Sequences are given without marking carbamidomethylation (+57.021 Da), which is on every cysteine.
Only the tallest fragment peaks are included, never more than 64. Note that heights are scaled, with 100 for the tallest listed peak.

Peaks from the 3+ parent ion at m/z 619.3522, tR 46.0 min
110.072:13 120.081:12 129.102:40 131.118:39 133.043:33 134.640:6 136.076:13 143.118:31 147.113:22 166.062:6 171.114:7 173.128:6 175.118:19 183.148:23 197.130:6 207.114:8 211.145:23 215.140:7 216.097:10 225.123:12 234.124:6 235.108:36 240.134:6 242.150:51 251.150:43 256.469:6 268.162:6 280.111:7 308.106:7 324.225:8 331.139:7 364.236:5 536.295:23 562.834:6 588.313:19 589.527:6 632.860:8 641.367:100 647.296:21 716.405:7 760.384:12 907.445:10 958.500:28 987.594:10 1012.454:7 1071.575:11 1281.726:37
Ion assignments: y1 = 175.118; y6 = 588.313; y7 = 716.405; y9 = 958.500; y10 = 1071.575; y10 2+ = 536.295; y12 = 1281.726; y12 2+ = 641.367; b2 = 242.150; y12-NH3 2+ = 632.860; b2-NH3 = 225.123; int PII = 324.225; immonium Y = 136.076
Possible identities: {"LQYAVPIINQKGEVAGR": "highly likely"}
Molecular formula: C83H138N24O24
Theoretical neutral mass: 1855.0316 Da
Precursor error: +1.7 ppm
Backbone bonds with an ion: 7 of 16
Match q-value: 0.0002
Organism: Homo sapiens
Measured neutral mass: 1855.035 Da

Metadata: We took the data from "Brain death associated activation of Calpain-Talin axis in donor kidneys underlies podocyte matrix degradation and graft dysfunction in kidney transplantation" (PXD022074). Taxonomy: Homo sapiens. Sample details: run type: fraction series; material: kidney cortex biopsy, pooled; fraction: gel slice 05. Cleaved with trypsin. These spectra were measured on Q Exactive HF.